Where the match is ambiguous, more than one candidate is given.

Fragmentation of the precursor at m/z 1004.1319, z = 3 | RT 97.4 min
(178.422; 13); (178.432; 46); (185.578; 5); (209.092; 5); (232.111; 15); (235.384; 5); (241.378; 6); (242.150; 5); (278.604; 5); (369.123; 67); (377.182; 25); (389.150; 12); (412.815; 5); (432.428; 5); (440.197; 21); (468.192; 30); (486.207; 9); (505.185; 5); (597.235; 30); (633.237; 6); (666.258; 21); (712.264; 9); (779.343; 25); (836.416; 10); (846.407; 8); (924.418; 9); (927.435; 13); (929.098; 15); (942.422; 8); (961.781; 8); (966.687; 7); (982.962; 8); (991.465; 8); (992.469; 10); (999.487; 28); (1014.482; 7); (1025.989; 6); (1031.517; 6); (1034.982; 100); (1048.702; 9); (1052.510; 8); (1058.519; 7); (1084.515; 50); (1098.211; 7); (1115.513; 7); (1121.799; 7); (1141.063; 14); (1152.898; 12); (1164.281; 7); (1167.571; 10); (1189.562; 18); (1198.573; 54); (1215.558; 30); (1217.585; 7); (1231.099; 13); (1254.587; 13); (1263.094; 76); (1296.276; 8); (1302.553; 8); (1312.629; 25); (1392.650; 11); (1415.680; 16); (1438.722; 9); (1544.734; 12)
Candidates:
- EPC[Carbamidomethyl]VES[Formyl]LVSQYFQTVTDYGKDLM[Oxidation]EK (probable)
Monoisotopic mass: 3009.3624 Da | Precursor mass error: +3.8 ppm | Cleavages seen: 13 of 24 | From protein: Apolipoprotein A-II (APOA2, P02652) | Protein positions: 27-51 | Measured neutral mass: 3009.374 Da
Matched peaks:
209.092 b2-H2O
369.123 b3-H2O
377.182 FQT internal
389.150 C[Carbamidomethyl]VE internal
468.192 b4-H2O
486.207 b4
597.235 b5-H2O
712.264 b6-H2O
836.416 y7
924.418 b8-H2O
927.435 y15++
942.422 b8
982.962 y16-NH3++
991.465 y16++
999.487 y8
1025.989 y17-H2O++
1034.982 y17++
1052.510 y18-CH4SO++
1084.515 y18++
1141.063 y19++
1189.562 y20-H2O++
1198.573 y20++
1215.558 y10
1231.099 y21-CH4SO++
1254.587 y21-NH3++
1263.094 y21++
1312.629 y22++
1392.650 y23++
1415.680 y12

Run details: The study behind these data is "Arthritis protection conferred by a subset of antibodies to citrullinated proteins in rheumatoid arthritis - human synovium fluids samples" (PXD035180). The analysed material came from Homo sapiens. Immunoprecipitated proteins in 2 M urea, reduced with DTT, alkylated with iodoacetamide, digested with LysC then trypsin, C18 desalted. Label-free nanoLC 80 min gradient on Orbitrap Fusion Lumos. Sample conditions: material: synovial fluid, immunoprecipitated; clinical group: rheumatoid arthritis. The proteins underwent trypsin digestion. Acquired on Orbitrap Fusion Lumos with HCD.